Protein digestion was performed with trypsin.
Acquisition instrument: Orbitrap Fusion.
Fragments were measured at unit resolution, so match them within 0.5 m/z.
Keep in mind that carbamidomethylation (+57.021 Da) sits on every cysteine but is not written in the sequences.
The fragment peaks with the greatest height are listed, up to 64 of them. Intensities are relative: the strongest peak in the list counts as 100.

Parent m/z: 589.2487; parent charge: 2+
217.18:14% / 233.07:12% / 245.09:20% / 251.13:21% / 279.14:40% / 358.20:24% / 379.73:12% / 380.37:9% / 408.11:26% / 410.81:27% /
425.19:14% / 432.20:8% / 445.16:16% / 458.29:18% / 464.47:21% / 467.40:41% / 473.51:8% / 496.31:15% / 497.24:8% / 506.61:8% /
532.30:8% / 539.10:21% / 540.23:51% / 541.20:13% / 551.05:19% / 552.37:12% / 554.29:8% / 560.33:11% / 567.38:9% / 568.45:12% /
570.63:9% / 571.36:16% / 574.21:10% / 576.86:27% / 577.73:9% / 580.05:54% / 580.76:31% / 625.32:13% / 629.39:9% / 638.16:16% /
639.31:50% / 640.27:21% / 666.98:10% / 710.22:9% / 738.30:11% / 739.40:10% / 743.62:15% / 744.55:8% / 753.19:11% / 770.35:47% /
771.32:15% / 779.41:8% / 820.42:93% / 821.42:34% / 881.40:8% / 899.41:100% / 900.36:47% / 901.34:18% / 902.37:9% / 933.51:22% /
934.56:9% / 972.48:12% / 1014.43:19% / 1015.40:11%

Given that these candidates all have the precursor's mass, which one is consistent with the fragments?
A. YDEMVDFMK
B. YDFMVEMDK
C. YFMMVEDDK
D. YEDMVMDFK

Option A. b and y ion matches: 11 for A, 3 for B, 2 for C and 7 for D.

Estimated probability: 99%
Peaks accounted for:
m/z 251.13: a2+
m/z 279.14: b2+
m/z 408.11: b3+
m/z 425.19: y3+
m/z 539.10: b4+
m/z 540.23: y4+
m/z 541.20: y4+ isotope
m/z 580.05: parent-H2O++
m/z 638.16: b5+
m/z 639.31: y5+
m/z 640.27: y5+ isotope
m/z 753.19: b6+
m/z 770.35: y6+
m/z 771.32: y6+ isotope
m/z 881.40: y7-H2O+
m/z 899.41: y7+
m/z 1014.43: y8+
m/z 1015.40: y8+ isotope